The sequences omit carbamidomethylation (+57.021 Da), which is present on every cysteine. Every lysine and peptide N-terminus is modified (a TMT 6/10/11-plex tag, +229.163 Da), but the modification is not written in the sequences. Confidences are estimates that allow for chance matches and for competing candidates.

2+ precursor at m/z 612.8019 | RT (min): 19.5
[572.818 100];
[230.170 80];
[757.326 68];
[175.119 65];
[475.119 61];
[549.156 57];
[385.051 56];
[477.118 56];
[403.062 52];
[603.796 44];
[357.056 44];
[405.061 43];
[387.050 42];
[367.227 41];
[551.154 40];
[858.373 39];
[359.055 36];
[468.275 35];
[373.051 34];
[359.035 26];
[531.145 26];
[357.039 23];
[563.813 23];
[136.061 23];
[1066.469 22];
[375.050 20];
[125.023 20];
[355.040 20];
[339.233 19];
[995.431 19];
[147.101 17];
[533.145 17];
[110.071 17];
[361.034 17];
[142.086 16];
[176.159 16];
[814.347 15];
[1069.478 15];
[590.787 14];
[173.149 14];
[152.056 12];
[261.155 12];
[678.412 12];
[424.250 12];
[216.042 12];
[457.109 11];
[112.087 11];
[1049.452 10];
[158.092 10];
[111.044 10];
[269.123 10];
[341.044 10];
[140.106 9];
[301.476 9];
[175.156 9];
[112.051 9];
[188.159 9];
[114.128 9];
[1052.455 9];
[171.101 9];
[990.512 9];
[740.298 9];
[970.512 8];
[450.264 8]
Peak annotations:
175.12  y1+
757.33  y5+
858.37  y6+
367.23  b1+
468.28  b2+
678.41  b4+
158.09  y1-NH3+
740.30  y5-NH3+
450.26  b2-H2O+
339.23  a1+
563.81  prec-H3PO4++
603.80  prec-H2O++
110.07  immonium H
112.09  immonium R-NH3
216.04  immonium Y(ph)
230.17  cleaved tag
Top hit: HTPLY[Phospho]ER
Probability correct: 95%
Elemental formula: C49[13C]4H83N13[15N]O17P | Calculated mass: 1223.5903 Da | Precursor error: -0.8 ppm | Share of listed intensity explained: 30% | Cleavages seen: 4 of 6 | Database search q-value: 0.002 | Measured neutral mass: 1223.589 Da | Residues the ladder does not order: P3-L4, Y5-E6

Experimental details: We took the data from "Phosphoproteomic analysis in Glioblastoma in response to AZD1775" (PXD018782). Sampled organism(s): Homo sapiens. The proteins had been digested by trypsin. Fragmentation technique: HCD.